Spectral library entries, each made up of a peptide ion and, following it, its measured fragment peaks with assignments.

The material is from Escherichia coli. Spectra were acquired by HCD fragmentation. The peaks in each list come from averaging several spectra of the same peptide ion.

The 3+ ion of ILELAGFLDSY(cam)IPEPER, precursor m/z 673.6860
147.11 : 3
157.13 : 4 "LA-CO internal"
173.13 : 3
175.12 : 18 "y1"
183.15 : 3
185.13 : 4 "LA internal"
193.10 : 30
197.13 : 3
199.11 : 9
199.18 : 18 "a2"
201.12 : 4 "LD-CO internal"
215.14 : 5
227.18 : 15 "b2"
228.13 : 3
229.12 : 5 "LD internal"
242.15 : 3 "LAG internal"
256.13 : 3
276.13 : 3 "AGF internal"
284.12 : 3
298.14 : 3
308.12 : 3 "SY(cam) internal"
314.16 : 13 "y5++"
342.67 : 14
356.22 : 14 "b3"
372.15 : 9
374.17 : 9
384.19 : 9 "y3-NH3"
386.21 : 6
401.21 : 36 "y3"
427.26 : 7 "LELA internal"
433.21 : 3 "GFLD internal"
441.21 : 3
458.23 : 13
469.30 : 3 "b4"
484.28 : 3
500.25 : 4
502.30 : 3
504.24 : 3
530.26 : 5 "y4"
540.34 : 4 "b5"
572.31 : 3
587.28 : 3
587.35 : 3
597.36 : 5 "b6"
603.35 : 3
613.34 : 3
627.31 : 100 "y5"
632.35 : 3
645.84 : 3
684.33 : 87
699.41 : 3
716.44 : 5 "a7"
726.42 : 3 "b7-H2O"
740.40 : 11 "y6"
744.43 : 16 "b7"
797.41 : 8
857.52 : 5 "b8"
960.48 : 8 "y7"
972.54 : 4 "b9"
1041.57 : 6 "b10-H2O"
1047.51 : 9 "y8"
1059.58 : 4 "b10"
1162.54 : 12 "y9"
1275.62 : 3 "y10"
Certainty: secure, 99%

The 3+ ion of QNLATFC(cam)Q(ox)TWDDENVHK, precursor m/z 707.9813
101.07 : 44 "a1"
110.07 : 41 "immonium H"
115.05 : 14
120.08 : 77 "immonium F"
129.07 : 14
129.10 : 100 "y1-H2O"
130.09 : 32 "y1-NH3"
133.04 : 29 "immonium C(cam)"
136.08 : 46
143.12 : 16
147.11 : 51 "y1"
159.09 : 57 "immonium W"
171.11 : 28
175.12 : 35
181.06 : 14
187.07 : 36
198.09 : 13
200.14 : 12
201.12 : 66
214.12 : 42 "NV internal"
221.13 : 36 "TF-CO internal"
226.08 : 27 "b2-NH3"
229.12 : 83
231.17 : 13
243.11 : 34 "b2"
244.16 : 33
249.12 : 12 "TF internal"
260.20 : 15
266.16 : 31 "y2-H2O"
276.17 : 12
284.17 : 74 "y2"
289.10 : 29
300.16 : 44
302.15 : 14
303.11 : 13
311.17 : 44
328.18 : 15
339.16 : 75 "b3-NH3"
356.19 : 13 "b3"
390.14 : 14
409.22 : 12 "b4-H2O"
410.20 : 12 "b4-NH3"
417.18 : 12
448.22 : 13
492.26 : 16
510.27 : 12
528.28 : 12 "b5"
606.37 : 29
611.35 : 14
626.32 : 16 "y5"
673.34 : 15
741.35 : 29 "y6"
790.41 : 24
810.42 : 12
855.43 : 30
856.37 : 87 "y7"
875.48 : 14
883.88 : 12 "y14++"
935.52 : 58
965.54 : 42
1015.06 : 16
1042.45 : 43 "y8"
1079.06 : 26
1143.50 : 34 "y9"
Certainty: secure, 99%